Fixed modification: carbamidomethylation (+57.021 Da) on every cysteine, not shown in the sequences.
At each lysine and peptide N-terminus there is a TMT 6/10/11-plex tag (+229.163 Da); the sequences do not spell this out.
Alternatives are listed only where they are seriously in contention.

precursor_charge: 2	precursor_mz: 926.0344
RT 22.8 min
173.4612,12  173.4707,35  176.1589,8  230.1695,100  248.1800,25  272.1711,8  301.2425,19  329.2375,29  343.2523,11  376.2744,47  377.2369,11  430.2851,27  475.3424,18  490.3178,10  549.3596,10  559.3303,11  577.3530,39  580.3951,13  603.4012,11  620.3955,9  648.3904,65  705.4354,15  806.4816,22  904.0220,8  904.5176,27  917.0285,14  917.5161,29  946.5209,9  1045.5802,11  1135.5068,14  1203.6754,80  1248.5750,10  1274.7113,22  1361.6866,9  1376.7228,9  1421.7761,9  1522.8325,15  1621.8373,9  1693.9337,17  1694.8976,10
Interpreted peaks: 376.2744 = y1 +K | 475.3424 = y2 +V | 705.4354 = y4 +TE | 806.4816 = y5 +T | 1203.6754 = y9 | 1274.7113 = y10 +A | 1421.7761 = y11 +F | 1522.8325 = y12 +T | 329.2375 = b1 +V | 430.2851 = b2 +T | 577.3530 = b3 +F | 648.3904 = b4 +A | 946.5209 = b7 +PSN | 1045.5802 = b8 +V | 1376.7228 = b11 +TTE | 301.2425 = a1 | 549.3596 = a3 | 620.3955 = a4 | 917.0285 = p-18(2+) | 917.5161 = p-17(2+) | 230.1695 = cleaved tag
Possible sequences:
1. VTFAPSNVTTEVK: near certain
Theoretical neutral mass: 1850.0555 Da | Explained intensity: 70% | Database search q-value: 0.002 | Protein: Elongation factor 1-alpha (CTHT_0012210, G0S136) | Protein positions: 277-289 | Precursor neutral mass: 1850.054 Da

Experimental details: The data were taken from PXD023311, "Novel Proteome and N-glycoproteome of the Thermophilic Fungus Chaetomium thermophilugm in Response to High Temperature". Taxonomy: Thermochaetoides thermophila. Sample details: strain: CGMCC 3.17990; material: mycelium; medium: CCM medium; time: 3 days growth; temperature: 30, 50 and 55 °C mixed in one TMT set; fraction: 10. Protease for the digest: trypsin. Instrument: Q Exactive Plus; fragmentation: HCD.